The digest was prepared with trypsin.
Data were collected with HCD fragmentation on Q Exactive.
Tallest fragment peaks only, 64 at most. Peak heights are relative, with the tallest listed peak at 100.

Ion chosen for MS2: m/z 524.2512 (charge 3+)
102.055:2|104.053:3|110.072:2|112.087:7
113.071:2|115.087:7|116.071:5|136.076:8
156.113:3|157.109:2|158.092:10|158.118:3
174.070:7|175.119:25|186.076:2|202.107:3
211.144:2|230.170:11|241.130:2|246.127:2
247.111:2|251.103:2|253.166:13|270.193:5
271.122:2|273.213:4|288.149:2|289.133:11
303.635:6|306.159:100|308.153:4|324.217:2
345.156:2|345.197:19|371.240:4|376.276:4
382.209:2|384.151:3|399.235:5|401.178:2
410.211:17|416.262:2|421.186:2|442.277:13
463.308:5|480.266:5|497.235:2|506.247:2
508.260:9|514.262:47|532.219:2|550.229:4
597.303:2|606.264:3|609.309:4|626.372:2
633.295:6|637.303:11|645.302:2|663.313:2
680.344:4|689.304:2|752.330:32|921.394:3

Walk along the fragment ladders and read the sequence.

Precursor m/z 524.2512 at 3+ works out to 1569.732 Da neutral mass.

y series, reading in from the C-terminus, initial value water plus a proton (19.018):
y1 175.119: +156.101 = R
y2 306.159: +131.040 = M
y3 421.186: +115.027 = D
y4 550.229: +129.043 = E
Final y -> MH+: 1020.51 = a gap (residues unknown)

b series, N-terminal end first, starting from the mass of a proton (1.007):
b1 345.197: +344.190 = D with the terminal +229.16
b2 508.260: +163.063 = Y
b3 637.303: +129.043 = E
b4 752.330: +115.027 = D

Between the cleavages of b 752.330 and y 550.229, by the precursor mass: 269.19 = a gap that fits L/I + R (order open)

So far the sequence reads [TMT6plex]-DYED<269.19>EDMR, with masses in place of the unread parts.

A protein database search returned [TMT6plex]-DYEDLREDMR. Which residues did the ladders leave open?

LR weighs 269.185, for the gap of 269.19.
The peptide's calculated mass is 1569.730 Da.

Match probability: 0.99
Peak annotations:
y1	175.12
y2	306.16
y3	421.19
y4	550.23
y6^2	410.21
b1	345.20
b2	508.26
b3	637.30
b4	752.33
b8^2	633.30
y1-H2O	157.11
y1-NH3	158.09
y2-H2O	288.15
y2-NH3	289.13
y4-H2O	532.22
y5-NH3	689.30
y5-NH3^2	345.16
a2	480.27
a3	609.31
LR internal	270.19
LRE internal	399.24
RED internal	401.18
EDLR internal	514.26
immonium E	102.06
immonium M	104.05
immonium R-NH3	112.09
immonium Y	136.08
cleaved tag	230.17